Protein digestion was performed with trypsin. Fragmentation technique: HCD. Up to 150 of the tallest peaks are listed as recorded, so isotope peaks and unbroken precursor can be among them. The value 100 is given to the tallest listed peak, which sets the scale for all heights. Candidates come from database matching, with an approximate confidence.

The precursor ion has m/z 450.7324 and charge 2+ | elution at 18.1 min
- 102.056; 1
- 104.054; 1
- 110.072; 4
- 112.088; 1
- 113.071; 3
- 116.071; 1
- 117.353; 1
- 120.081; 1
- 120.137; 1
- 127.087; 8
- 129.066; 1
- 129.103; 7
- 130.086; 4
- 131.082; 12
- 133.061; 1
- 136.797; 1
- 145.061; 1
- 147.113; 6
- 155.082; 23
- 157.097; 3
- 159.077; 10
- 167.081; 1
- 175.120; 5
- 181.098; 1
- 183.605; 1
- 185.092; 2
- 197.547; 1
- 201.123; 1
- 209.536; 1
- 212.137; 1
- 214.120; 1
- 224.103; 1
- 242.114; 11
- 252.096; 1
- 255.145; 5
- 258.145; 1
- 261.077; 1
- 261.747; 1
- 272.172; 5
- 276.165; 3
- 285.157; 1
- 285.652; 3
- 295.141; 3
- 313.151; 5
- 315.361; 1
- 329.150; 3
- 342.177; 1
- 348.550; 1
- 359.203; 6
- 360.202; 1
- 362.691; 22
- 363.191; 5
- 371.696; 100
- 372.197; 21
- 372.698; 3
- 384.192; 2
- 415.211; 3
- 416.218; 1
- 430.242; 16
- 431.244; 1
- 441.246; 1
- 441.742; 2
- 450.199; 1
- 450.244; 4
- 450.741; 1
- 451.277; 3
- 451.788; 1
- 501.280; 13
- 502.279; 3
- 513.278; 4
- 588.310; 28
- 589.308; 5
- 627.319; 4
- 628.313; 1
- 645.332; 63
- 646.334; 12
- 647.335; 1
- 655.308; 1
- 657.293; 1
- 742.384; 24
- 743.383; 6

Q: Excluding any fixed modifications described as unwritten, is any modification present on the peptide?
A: Modifications to report: none.

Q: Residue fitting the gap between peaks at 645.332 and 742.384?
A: The peaks are 97.052 apart, matching proline (P) with residue mass 97.053.

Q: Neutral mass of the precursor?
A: 899.450 Da, the result of (m/z minus 1.00728) times 2.

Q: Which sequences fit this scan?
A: ASPGSAASPR (prob. 99%)

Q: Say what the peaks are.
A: y1 = 175.120 | y2 = 272.172 | y3 = 359.203 | y4 = 430.242 | y5 = 501.280 | y6 = 588.310 | y7 = 645.332 | y8 = 742.384 | y8(2+) = 371.696 | y9(2+) = 415.211 | b2 = 159.077 | b4 = 313.151 | y2-17 = 255.145 | y3-17 = 342.177 | y6-18(2+) = 285.652 | y7-18 = 627.319 | y7-17 = 628.313 | y8-18(2+) = 362.691 | b4-18 = 295.141 | a2 = 131.082 | a4 = 285.157 | PG-28 internal = 127.087 | GS internal = 145.061 | PG internal = 155.082 | SP-28 internal = 157.097 | SP-18 internal = 167.081 | SP internal = 185.092 | SPG-18 internal = 224.103 | SPG internal = 242.114 | imm R-17 = 112.088 | y8-18(2+) 13C = 363.191 | y8(2+) 13C = 372.197 | y8(2+) 13C2 = 372.698 | y4 13C = 431.244 | y5 13C = 502.279 | y6 13C = 589.308 | y7 13C = 646.334 | y7 13C2 = 647.335 | y8 13C = 743.383

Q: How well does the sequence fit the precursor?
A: With a calculated m/z of 450.7303, the error comes to +4.6 ppm.

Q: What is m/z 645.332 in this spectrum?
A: The m/z 645.332 peak is y7, meaning the last 7 residues (GSAASPR), charge 1+.